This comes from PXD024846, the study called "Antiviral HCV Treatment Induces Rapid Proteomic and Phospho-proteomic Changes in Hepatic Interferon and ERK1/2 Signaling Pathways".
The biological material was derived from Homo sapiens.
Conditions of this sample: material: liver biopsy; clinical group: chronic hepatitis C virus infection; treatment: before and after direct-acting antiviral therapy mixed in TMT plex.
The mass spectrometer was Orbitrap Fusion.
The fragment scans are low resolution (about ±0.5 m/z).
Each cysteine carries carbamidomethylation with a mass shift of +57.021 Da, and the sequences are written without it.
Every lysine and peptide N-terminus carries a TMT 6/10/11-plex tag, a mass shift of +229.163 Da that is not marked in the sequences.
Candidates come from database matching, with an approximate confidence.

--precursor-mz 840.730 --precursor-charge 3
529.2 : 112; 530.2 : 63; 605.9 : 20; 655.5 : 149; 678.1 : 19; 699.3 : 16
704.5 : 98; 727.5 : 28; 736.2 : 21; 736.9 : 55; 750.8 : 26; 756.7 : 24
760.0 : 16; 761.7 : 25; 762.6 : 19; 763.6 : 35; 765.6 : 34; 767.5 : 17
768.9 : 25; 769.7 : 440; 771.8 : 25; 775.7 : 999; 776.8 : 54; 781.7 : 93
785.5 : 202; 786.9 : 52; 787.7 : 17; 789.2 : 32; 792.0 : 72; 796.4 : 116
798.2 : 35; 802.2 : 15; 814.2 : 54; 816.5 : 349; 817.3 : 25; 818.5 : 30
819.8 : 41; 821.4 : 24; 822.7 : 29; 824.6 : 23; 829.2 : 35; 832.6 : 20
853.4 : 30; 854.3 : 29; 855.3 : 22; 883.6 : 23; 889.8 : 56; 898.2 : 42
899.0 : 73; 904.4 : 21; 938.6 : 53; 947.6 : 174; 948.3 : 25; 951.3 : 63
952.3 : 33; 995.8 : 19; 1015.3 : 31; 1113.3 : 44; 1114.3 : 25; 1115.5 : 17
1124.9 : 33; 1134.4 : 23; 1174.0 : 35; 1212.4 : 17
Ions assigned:
529.2	y4
951.3	y8
704.5	y10²⁺
818.5	y12²⁺
1113.3	b8
1212.4	b9
785.5	b10²⁺
853.4	y8-H3PO4
769.7	y12-H3PO4²⁺
947.6	b14-H3PO4²⁺
952.3	y8+i
Proposed sequence: SGSS[Phospho]QELDVKPSAS[Phospho]PQER
Assignment confidence: 45%
Next best: SGS[Phospho]SQELDVKPSAS[Phospho]PQER (confidence 30%); S[Phospho]GSSQELDVKPSAS[Phospho]PQER (confidence 20%)
Protein: Serine/arginine repetitive matrix protein 2 (SRRM2, Q9UQ35); Organism: Homo sapiens; Precursor neutral mass: 2519.168 Da